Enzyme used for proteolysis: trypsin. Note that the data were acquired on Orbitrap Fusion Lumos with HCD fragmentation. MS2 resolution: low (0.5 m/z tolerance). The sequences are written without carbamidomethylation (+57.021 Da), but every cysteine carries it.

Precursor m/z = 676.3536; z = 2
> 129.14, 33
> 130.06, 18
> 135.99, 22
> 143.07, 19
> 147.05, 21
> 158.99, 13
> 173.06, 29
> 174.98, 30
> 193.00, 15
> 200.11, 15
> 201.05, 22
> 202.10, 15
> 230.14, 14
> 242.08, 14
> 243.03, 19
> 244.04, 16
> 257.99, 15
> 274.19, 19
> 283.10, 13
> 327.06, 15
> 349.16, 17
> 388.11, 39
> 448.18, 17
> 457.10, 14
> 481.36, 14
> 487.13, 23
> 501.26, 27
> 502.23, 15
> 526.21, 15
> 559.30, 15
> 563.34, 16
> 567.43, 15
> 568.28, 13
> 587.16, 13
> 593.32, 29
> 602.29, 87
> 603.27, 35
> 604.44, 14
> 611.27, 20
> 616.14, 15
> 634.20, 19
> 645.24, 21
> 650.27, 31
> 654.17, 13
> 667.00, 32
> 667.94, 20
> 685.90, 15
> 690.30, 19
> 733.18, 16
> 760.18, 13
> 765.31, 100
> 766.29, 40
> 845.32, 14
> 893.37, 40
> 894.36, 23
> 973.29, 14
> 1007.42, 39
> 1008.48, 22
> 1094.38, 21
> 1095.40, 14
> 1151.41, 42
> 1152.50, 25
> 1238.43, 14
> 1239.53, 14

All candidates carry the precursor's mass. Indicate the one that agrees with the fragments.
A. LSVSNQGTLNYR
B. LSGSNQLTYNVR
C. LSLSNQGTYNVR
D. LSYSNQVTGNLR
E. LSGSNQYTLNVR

E, which is LSGSNQYTLNVR. The b and y ions that match come to 6 for A, 12 for B, 6 for C, 5 for D and 14 for E.

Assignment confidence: 99%
Assigned peaks: 174.98 y1, 274.19 y2, 388.11 y3, 501.26 y4, 602.29 y5, 765.31 y6, 893.37 y7, 1007.42 y8, 1094.38 y9, 1151.41 y10, 1238.43 y11, 201.05 b2, 257.99 b3, 587.16 b6, 327.06 b4-H2O, 733.18 b7-NH3, 173.06 a2, 230.14 a3, 667.00 prec-H2O(2+), 135.99 immonium Y, 603.27 y5 iso1, 766.29 y6 iso1, 894.36 y7 iso1, 1008.48 y8 iso1, 1095.40 y9 iso1, 1152.50 y10 iso1